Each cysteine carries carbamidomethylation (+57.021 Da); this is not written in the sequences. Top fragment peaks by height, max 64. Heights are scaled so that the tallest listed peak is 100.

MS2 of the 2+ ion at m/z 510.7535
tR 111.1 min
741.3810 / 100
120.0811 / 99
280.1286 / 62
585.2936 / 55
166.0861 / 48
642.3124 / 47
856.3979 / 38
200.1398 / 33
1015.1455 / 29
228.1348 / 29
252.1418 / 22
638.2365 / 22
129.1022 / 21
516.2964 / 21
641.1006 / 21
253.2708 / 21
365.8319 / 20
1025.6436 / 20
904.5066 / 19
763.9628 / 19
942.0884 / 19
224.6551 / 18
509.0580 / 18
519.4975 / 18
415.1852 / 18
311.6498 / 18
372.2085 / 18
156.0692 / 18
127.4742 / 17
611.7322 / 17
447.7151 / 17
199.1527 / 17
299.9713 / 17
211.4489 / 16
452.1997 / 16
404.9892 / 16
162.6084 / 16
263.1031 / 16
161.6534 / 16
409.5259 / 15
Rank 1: NIEK(succ)GVNF
Chance of being right: 90%
Bond coverage: 5 of 7; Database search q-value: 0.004; Protein: Malate dehydrogenase, mitochondrial (MDH1, P17505); Position in protein: 323-330; Neutral mass: 1019.492 Da; Specificity: one end was not made by the enzyme
Fragment assignments: 741.38 (b_6); 120.08 (imm F); 280.13 (y_2); 585.29 (b_4); 166.09 (y_1); 642.31 (b_5); 200.14 (a_2); 228.13 (b_2); 415.19 (internal EK(succ)G); 263.10 (y_2-NH3)

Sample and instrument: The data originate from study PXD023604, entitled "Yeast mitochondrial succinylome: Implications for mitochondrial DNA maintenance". Organism: Saccharomyces cerevisiae. Recorded for this sample: material: mitochondria (mitoplasts); genotype: wild type; extract: anti-succinyllysine enrichment. Cleaved with trypsin. Mass spectrometer LTQ Orbitrap Elite, fragmentation HCD.